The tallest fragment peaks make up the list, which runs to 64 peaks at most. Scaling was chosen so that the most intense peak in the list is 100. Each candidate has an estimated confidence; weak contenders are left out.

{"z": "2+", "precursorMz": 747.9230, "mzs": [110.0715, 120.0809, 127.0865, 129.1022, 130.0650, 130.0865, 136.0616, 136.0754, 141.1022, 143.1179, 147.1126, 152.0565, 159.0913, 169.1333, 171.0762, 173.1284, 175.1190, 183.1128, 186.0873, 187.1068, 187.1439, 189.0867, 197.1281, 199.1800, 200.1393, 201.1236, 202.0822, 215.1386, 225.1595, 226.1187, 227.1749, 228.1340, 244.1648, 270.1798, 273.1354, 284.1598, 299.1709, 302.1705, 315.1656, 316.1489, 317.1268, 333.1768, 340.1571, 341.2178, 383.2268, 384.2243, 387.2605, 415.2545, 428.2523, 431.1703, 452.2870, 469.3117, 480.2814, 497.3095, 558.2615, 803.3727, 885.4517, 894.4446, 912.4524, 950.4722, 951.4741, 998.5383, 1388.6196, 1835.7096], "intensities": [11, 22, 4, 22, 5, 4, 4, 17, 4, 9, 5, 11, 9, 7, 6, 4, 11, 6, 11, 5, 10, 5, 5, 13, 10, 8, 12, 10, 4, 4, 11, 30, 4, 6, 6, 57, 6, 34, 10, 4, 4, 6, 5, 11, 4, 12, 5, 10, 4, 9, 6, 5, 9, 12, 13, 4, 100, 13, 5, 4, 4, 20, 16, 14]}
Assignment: GVINIIPGSGGVAGQR
Estimated probability: 90%
PTMs: none
Theoretical neutral mass: 1493.8314 Da
Precursor mass error: +0.0 ppm
Explained intensity: 35%
Taxon: Mus musculus
Observed mass: 1493.831 Da
Interpreted peaks:
- y1 +R, 175.12
- y10, 885.45
- y11 +I, 998.54
- b3 +GVI, 270.18
- b4 +N, 384.22
- b5 +I, 497.31
- b5-NH3, 480.28
- a2, 129.10
- a5, 469.31
- internal GSG, 202.08
- internal GVA, 228.13
- internal INI, 341.22

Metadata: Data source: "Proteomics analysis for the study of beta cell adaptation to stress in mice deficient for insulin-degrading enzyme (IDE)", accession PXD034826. The sample was obtained from Mus musculus. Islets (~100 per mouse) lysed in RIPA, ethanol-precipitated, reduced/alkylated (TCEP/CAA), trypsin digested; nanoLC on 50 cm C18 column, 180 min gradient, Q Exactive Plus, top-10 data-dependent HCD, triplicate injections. Recorded for this sample: strain: NOD; material: pancreatic islets. Protease: trypsin. Multiply charged fragments may be listed at their singly charged m/z, since the data were charge-deconvoluted.